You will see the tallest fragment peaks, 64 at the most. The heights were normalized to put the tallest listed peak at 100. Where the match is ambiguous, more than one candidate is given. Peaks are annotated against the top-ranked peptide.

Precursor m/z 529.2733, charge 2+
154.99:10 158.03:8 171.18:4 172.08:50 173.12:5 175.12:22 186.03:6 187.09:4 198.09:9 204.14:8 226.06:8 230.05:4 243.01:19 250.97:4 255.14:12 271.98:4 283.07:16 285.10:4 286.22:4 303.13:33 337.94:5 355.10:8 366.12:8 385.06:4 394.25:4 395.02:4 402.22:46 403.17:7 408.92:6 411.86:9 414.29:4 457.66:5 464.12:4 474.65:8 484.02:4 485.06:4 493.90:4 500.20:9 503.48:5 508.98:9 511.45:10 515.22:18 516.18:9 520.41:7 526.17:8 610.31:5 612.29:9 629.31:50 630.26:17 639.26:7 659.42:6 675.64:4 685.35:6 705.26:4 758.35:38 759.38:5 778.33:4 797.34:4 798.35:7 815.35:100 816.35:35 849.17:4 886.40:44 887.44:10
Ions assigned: {"y1+ +R": 175.12, "y2+ +Q": 303.13, "y3+ +V": 402.22, "y4+ +L": 515.22, "y5+ +N": 629.31, "y6+ +E": 758.35, "y7+ +G": 815.35, "y8+ +A": 886.40, "b2+ +GN": 172.08, "b3+ +A": 243.01, "y1-NH3+": 158.03, "y2-H2O+": 285.10, "y3-NH3+": 385.06, "y5-NH3+": 612.29, "y7-H2O+": 797.34, "y7-NH3+": 798.35, "b2-NH3+": 154.99, "b3-NH3+": 226.06, "b4-NH3+": 283.07, "b6-NH3+": 526.17, "b7-NH3+": 639.26, "a4+": 271.98, "y3+ iso1": 403.17, "y5+ iso1": 630.26, "y6+ iso1": 759.38, "y7+ iso1": 816.35, "y8+ iso1": 887.44}
Candidates, best first:
1. GNAGENLVQR	confident, 99%
Modifications: none
Intensity explained: 73%
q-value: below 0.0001
Measured neutral mass: 1056.532 Da
Order taken from the database: G1-N2

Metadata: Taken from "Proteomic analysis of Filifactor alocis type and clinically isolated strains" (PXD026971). The sample was taken from Filifactor alocis. Experimental condition: material: cells; medium: fastidious anaerobe agar; time: 3 days; extract: tryptic digest (PreOmics iST). Cleavage enzyme: trypsin. Tandem mass spectra were obtained on Orbitrap Fusion by means of HCD fragmentation. Fragment m/z values are accurate only to about 0.5.